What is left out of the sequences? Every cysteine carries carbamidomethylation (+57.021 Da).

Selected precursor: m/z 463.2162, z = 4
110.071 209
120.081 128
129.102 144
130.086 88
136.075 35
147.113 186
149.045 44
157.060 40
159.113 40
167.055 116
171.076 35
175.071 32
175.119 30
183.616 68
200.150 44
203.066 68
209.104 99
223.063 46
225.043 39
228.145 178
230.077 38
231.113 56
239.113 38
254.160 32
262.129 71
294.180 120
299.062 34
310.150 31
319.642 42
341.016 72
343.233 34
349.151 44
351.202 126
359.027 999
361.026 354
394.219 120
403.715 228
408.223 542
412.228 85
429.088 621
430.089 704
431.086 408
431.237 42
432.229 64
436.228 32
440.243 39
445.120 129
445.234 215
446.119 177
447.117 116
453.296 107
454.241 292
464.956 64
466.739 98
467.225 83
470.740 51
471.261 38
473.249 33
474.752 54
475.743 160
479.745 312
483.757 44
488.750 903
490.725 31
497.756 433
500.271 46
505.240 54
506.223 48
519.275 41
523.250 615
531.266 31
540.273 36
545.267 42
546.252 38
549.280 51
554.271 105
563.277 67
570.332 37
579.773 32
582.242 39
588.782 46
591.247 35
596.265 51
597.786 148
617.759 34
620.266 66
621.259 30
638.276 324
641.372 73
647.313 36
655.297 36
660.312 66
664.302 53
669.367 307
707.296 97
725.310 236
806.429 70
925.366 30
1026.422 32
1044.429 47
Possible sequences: {"RAPSSVAHTSMSDN(deam)GGFK": "very strong, 99%"}
Mods: deamidation on N14
Chemical formula: C76H120N24O28S
Theoretical neutral mass: 1848.8425 Da
Mass error: -3.7 ppm
Protein: U5 small nuclear ribonucleoprotein TSSC4 (TSSC4, Q9Y5U2)
Residues: 106-123
Protein's organism: Homo sapiens
Observed mass: 1848.836 Da
Order taken from the database: R1-A2, P3-S4, S5-A7
Explained peaks: 488.75 (b10-H2O++) | 523.25 (y5) | 408.22 (y4) | 497.76 (b10++) | 638.28 (y6) | 669.37 (b7) | 454.24 (b9++) | 725.31 (y7) | 403.72 (b8++) | 445.23 (b9-H2O++) | 110.07 (Imm-H) | 147.11 (y1) | 228.15 (b2) | 597.79 (b12-H2O++) | 129.10 (y1-H2O) | 120.08 (Imm-F) | 351.20 (y3) | 294.18 (y2) | 394.22 (b4-H2O) | 554.27 (b11-H2O++) | 209.10 (AH internal) | 707.30 (y7-H2O) | 130.09 (y1-NH3) | 412.23 (b4) | 641.37 (a7) | 262.13 (y5++) | 806.43 (b8) | 203.07 (SD internal) | 563.28 (b11++) | 620.27 (y6-H2O) | 664.30 (b13++) | 506.22 (y5-NH3) | 1044.43 (y10) | 200.15 (a2) | 319.64 (y6++) | 157.06 (SS-H2O internal) | 582.24 (y11-H2O++) | 239.11 (HT internal) | 230.08 (N(deam)GG internal) | 655.30 (b13-H2O++) | 591.25 (y11++) | 617.76 (y12-H2O++) | 1026.42 (y10-H2O) | 175.07 (SS internal) | 310.15 (AHT internal) | 925.37 (y9-H2O)

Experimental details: Source organism: Homo sapiens. The enzyme used for digestion was trypsin. Fragmentation = HCD.